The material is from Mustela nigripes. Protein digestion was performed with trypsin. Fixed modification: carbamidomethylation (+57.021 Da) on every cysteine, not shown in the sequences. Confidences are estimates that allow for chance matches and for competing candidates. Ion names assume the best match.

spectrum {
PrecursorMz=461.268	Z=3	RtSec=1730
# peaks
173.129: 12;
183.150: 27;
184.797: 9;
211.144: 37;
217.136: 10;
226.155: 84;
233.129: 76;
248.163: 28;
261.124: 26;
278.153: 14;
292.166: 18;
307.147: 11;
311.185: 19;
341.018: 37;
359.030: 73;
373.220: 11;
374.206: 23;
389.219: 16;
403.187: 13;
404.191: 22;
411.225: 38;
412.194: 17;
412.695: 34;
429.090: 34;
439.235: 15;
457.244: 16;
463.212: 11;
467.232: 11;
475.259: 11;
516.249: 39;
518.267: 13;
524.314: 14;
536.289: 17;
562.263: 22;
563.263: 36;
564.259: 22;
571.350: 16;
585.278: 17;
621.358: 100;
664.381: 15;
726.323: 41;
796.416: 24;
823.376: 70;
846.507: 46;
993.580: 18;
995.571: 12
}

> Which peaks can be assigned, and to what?
y2 +TK (248.163) | y3 +Y (411.225) | y4 +L (524.314) | y5 +P (621.358) | y5^2 (311.185) | y7 +PK (846.507) | y8 +F (993.580) | b2 +PY (261.124) | b3 +K (389.219) | b4 +F (536.289) | a2 (233.129) | internal PLY (374.206) | internal YKF (439.235) | internal PLYT (475.259)

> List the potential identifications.
PYKFPKPLYTK (0.99)

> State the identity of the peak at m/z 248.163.
The ion observed at m/z 248.163 is y2. It represents the last 2 residues (TK), charge 1+.

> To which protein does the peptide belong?
Mucin-7 (MUC7, A0A8U0V1Y4, Mustela putorius), residues 67 to 77 (not unique: other genes encoding it, 1).

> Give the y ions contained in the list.
y2, y3, y4, y5, y7 and y8.

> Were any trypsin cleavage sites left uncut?
Number missed: 1, directly after K3.